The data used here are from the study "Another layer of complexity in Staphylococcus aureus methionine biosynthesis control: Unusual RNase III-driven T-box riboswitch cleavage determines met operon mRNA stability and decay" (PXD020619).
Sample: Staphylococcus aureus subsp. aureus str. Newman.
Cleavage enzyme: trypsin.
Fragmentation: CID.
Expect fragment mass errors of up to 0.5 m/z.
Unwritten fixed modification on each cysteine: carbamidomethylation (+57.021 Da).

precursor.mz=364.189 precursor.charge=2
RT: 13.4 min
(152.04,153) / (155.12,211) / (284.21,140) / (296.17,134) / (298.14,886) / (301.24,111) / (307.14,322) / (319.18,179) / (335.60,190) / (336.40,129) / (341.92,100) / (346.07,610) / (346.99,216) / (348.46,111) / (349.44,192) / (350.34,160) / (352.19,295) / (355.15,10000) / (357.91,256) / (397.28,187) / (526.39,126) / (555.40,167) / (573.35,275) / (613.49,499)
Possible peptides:
1) GGSEIEK[Label:13C(6)15N(2)] - high
Mods: a heavy SILAC label on K7
Chemical formula: C23[13C]6H50N6[15N]2O13
Calculated mass: 726.3639 Da
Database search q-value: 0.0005
Protein match: Small ribosomal subunit protein uS3 (rpsC, A6QJ86)
Protein positions: 79-85
Taxon: Staphylococcus aureus
Order not fixed by the main ion series: S3-E6
Fragment assignments: 155.12 y1+ | 613.49 y5+ | 307.14 y5++ | 573.35 b6+ | 298.14 y5-H2O++ | 355.15 precursor-H2O++